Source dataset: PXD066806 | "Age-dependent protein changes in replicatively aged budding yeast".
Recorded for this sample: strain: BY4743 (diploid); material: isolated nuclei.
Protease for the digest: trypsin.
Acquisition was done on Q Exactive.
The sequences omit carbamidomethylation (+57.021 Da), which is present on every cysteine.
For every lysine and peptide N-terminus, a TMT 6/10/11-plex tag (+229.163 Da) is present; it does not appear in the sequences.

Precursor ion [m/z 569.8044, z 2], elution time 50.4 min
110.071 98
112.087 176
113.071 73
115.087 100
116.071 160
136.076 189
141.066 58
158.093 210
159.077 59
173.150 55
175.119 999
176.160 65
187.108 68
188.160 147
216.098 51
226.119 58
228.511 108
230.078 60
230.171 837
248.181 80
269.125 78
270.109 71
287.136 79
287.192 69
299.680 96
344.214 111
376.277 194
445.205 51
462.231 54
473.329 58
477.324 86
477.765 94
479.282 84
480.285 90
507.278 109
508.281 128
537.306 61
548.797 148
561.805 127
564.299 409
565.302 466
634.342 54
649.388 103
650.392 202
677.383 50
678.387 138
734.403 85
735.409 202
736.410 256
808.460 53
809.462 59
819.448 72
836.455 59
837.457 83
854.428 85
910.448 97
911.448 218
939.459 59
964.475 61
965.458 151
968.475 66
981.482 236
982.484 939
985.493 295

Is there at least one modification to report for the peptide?
No, there is none to report.

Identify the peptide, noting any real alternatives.
GGYGIGTER (near certain, 99%)

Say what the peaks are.
175.119 y1; 230.171 tag ion; 564.299 b4; 158.093 y1-NH3; 136.076 imm. Y; 112.087 imm. R-NH3; 344.214 b2; 507.278 b3; 649.388 a5; 734.403 b6; 479.282 a3; 287.136 y2-NH3; 287.192 b1; 462.231 y4; 445.205 y4-NH3; 677.383 b5

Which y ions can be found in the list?
y1 and y4.

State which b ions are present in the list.
b1, b2, b3, b4, b5 and b6.

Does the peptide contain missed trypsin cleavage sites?
No, none.

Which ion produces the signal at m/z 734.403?
Ion: b6. m/z: 734.403. Corresponds to the first 6 residues (GGYGIG), charge 1+.